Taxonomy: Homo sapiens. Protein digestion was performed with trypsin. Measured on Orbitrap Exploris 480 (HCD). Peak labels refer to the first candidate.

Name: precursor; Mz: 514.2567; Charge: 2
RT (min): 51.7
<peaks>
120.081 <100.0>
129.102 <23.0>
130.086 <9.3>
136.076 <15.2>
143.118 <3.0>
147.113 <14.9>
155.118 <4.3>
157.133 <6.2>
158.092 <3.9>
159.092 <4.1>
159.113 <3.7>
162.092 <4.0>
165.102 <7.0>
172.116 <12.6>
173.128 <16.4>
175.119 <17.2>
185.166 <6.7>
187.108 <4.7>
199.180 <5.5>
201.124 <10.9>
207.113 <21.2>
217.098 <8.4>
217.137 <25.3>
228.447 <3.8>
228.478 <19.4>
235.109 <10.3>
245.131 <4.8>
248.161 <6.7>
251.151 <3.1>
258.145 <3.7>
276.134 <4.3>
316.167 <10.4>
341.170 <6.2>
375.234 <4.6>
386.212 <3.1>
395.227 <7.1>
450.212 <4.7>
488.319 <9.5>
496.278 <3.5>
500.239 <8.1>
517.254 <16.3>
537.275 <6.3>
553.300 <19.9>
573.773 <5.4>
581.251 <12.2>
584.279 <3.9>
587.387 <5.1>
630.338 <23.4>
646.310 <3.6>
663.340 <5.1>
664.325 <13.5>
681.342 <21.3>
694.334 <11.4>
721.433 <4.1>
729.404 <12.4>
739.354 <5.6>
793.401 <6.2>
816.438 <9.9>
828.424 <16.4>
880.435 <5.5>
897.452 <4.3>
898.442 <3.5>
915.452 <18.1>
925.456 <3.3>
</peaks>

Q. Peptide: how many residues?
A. Its length is 8 residues.

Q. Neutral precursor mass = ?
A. 1026.499 Da [(m/z − 1.00728) × 2].

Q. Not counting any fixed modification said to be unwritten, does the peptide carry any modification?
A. The answer is yes: oxidation on M7.

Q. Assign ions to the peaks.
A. 175.119 = y1; 450.212 = y3; 581.251 = y4; 694.334 = y5; 793.401 = y6; 880.435 = y7; 235.109 = b2; 158.092 = y1-NH3; 386.212 = y3-CH4SO; 517.254 = y4-CH4SO; 630.338 = y5-CH4SO; 729.404 = y6-CH4SO; 816.438 = y7-CH4SO; 217.098 = b2-H2O; 316.167 = b3-H2O; 207.113 = a2; 120.081 = Imm-F

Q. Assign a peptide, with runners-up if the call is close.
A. FSVLMQM(+15.99)R - 0.95

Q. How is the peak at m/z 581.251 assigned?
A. The signal at m/z 581.251 corresponds to y4, namely the last 4 residues (MQMR), charge 1+.

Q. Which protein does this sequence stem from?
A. Tudor-interacting repair regulator protein (NUDT16L1, Q9BRJ7), residues 48 to 55.